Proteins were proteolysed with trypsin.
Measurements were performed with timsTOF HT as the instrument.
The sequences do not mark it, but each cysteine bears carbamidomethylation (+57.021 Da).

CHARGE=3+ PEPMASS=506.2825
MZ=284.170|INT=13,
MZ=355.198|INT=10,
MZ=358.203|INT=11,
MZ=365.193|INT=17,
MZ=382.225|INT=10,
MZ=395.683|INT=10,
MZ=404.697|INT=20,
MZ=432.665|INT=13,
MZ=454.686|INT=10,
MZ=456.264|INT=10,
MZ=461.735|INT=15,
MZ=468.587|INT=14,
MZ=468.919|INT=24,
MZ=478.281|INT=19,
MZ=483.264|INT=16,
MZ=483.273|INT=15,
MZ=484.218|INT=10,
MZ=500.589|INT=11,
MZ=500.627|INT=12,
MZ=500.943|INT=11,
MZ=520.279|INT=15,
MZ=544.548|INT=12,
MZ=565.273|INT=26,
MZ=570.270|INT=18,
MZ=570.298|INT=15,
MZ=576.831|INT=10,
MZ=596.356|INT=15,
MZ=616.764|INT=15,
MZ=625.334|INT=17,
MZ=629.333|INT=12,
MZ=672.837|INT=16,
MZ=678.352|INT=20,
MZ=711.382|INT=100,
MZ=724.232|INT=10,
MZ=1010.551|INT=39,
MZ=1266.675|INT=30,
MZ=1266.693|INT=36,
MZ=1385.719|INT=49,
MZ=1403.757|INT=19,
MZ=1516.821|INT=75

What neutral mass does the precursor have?
Mass (neutral) 1515.826 Da, computed as (m/z − 1.00728) × 3.

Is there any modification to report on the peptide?
Yes, modified as follows: deamidation on Q5 and deamidation on N8.

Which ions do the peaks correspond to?
ion	m/z
y2 +HK	284.170
y4 +AQ	483.264
y5 +I	596.356
y6 +N[Deamidated]	711.382
y9++ +Q[Deamidated]AK	520.279
y10++ +I	576.831
y11 +N	1266.675
y12 +H	1403.757
y12+++	468.587
b3 +IHN	365.193
b4 +I	478.281
b6 +Q[Deamidated]A	678.352
y11-NH3++	625.334
parent	1516.821
y12+++ isotope	468.919

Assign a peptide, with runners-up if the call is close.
{"IHNIQ[Deamidated]AKN[Deamidated]IAQHK": 0.95}